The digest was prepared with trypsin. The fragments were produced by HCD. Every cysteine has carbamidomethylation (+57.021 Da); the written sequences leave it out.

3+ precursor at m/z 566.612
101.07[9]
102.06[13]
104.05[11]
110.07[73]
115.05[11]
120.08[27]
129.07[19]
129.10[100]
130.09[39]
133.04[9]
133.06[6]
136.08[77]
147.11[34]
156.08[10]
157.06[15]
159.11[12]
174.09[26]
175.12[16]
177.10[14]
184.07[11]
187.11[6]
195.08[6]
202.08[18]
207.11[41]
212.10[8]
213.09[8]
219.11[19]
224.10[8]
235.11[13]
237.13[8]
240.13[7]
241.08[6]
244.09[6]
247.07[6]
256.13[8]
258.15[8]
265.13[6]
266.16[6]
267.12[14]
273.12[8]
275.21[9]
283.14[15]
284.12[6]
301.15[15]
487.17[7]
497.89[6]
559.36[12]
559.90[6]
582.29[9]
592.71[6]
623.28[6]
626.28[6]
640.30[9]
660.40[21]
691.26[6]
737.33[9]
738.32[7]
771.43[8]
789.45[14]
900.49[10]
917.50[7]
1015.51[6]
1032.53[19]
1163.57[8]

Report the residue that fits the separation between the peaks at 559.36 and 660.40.
The gap comes to 101.04. The residue that fits is threonine (T), residue mass 101.05.

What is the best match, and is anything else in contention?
{"NSVAYMDQQ[Deamidated]TGNLKK": "almost certain"}

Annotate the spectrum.
129.10 = y1-H2O+; 136.08 = imm(Y); 130.09 = y1-NH3+; 147.11 = y1+; 174.09 = a2+; 660.40 = y6+; 1032.53 = y9+; 202.08 = b2+; 283.14 = b3-H2O+; 301.15 = b3+; 789.45 = y7+; 559.36 = y5+; 104.05 = imm(M); 184.07 = b2-H2O+; 900.49 = y8-NH3+; 275.21 = y2+; 101.07 = imm(Q); 582.29 = y10++; 1163.57 = y10+; 273.12 = internal TGN; 258.15 = internal SVA; 771.43 = y7-H2O+; 917.50 = y8+; 240.13 = internal SVA-H2O; 284.12 = b3-NH3+; 1015.51 = y9-NH3+

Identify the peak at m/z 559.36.
m/z 559.36 is labelled y5+, which refers to the last 5 residues (GNLKK), charge 1+.

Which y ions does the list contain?
y1, y2, y5, y6, y7, y8, y9 and y10.

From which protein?
Collagen alpha-1(I) chain (COL1A1, P02452), residues 1372 to 1386.